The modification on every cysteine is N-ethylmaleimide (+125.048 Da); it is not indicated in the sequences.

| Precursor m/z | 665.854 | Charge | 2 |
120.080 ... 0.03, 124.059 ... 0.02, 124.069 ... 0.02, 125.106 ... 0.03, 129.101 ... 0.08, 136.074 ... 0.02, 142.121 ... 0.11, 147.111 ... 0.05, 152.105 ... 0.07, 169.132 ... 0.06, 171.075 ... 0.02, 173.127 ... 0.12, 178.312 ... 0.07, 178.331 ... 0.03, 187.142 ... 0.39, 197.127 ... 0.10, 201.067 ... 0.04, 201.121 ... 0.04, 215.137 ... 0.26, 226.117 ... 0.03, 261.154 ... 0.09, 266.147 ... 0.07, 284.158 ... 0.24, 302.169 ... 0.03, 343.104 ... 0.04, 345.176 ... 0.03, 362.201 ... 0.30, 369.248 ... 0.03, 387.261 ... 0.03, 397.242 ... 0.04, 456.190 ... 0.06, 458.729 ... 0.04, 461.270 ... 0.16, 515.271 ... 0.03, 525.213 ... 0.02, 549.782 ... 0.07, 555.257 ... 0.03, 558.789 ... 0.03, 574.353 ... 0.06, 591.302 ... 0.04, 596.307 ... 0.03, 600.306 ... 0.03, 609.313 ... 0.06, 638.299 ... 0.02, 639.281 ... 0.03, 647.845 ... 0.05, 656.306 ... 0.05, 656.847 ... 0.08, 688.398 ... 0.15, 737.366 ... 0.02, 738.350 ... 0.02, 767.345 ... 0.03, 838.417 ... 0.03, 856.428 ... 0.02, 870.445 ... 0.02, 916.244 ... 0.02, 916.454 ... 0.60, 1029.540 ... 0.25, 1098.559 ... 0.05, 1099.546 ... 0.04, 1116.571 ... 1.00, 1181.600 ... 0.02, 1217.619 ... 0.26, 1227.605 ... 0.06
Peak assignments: {"1116.57": "y9+", "916.45": "y7+", "187.14": "a2+", "362.20": "y3+", "1217.62": "y10+", "215.14": "b2+", "1029.54": "y8+", "284.16": "b3-H2O+", "461.27": "y4+", "688.40": "y6+", "173.13": "int SL-CO", "197.13": "b2-H2O+", "261.15": "y2+", "656.85": "precursor-H2O++", "129.10": "y1-H2O+", "549.78": "y9-H2O++", "456.19": "int LCN", "574.35": "y5+", "609.31": "y10++", "147.11": "y1+", "1098.56": "y9-H2O+", "397.24": "b4-H2O+", "201.12": "int SL", "1099.55": "y9-NH3+", "458.73": "y7++", "343.10": "int CN", "515.27": "y8++", "555.26": "int CNLV", "558.79": "y9++", "600.31": "y10-H2O++", "345.18": "y3-NH3+", "302.17": "b3+", "870.45": "b7+"}
Putative IDs:
1. LTSLCNLVTNK: high, 99%
PTMs: only the fixed ones
Matched intensity: 81%
Bond coverage: 10 of 10
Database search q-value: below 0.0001
Stretches of unproven order: none

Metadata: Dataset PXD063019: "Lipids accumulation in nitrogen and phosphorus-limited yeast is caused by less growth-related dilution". Species in the dataset: Yarrowia lipolytica and Rhodotorula toruloides. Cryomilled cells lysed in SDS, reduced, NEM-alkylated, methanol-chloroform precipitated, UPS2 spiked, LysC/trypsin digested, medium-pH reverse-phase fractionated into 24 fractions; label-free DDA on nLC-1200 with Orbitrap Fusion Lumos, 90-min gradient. Sample conditions: strain: IFO0880; material: cells; method: label-free data-dependent acquisition, Orbitrap Fusion Lumos. Digestion enzyme: trypsin. Fragmentation was done with HCD.